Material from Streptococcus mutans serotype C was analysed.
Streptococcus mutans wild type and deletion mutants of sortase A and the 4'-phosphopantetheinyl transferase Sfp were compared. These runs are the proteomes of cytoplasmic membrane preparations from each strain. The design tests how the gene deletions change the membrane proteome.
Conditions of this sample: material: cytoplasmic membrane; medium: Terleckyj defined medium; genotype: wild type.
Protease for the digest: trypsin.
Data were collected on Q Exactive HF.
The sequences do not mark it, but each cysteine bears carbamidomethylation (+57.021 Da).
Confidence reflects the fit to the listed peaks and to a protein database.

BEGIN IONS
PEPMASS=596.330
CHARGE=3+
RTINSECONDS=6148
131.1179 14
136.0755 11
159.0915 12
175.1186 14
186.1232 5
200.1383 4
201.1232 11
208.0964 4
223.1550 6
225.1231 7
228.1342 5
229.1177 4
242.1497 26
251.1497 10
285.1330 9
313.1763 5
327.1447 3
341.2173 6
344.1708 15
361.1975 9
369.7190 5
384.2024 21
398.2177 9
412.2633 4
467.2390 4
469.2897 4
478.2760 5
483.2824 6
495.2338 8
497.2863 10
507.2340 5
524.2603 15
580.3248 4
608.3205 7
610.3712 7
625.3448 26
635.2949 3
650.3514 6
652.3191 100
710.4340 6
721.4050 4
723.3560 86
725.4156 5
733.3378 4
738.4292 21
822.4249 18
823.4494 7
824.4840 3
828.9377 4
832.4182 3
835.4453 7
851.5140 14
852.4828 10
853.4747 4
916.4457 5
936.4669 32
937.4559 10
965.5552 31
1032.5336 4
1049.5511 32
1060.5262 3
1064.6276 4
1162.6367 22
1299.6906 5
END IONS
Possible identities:
1. IQVFHLLNVAGAYWR (prob. 99%)
PTMs: none | Molecular formula: C86H127N23O19 | Explained intensity: 83% | Bonds covered: 12 of 14 | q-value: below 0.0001 | Residues the ladder does not order: I1-Q2, G11-A12
Peak labels: {"y1 +R": 175.1186, "y2 +W": 361.1975, "y3 +Y": 524.2603, "y5 +GA": 652.3191, "y6 +A": 723.3560, "y7 +V": 822.4249, "y8 +N": 936.4669, "y9 +L": 1049.5511, "y10 +L": 1162.6367, "y11 +H": 1299.6906, "y11^2+": 650.3514, "b2 +IQ": 242.1497, "b3 +V": 341.2173, "b5 +FH": 625.3448, "b5^2+": 313.1763, "b6 +L": 738.4292, "b6^2+": 369.7190, "b7 +L": 851.5140, "b8 +N": 965.5552, "b8^2+": 483.2824, "b9 +V": 1064.6276, "y2-NH3": 344.1708, "y3-NH3": 507.2340, "y5-NH3": 635.2949, "y9-NH3": 1032.5336, "y14-NH3^2+": 828.9377, "b2-NH3": 225.1231, "b5-NH3": 608.3205, "b6-NH3": 721.4050, "a6": 710.4340, "internal QV-CO": 200.1383, "internal HL-CO": 223.1550, "internal QV": 228.1342, "internal HL": 251.1497, "internal FH": 285.1330, "internal VFH": 384.2024, "internal FHL": 398.2177, "internal HLLN": 478.2760, "internal VFHL": 497.2863, "imm. Y": 136.0755, "imm. W": 159.0915}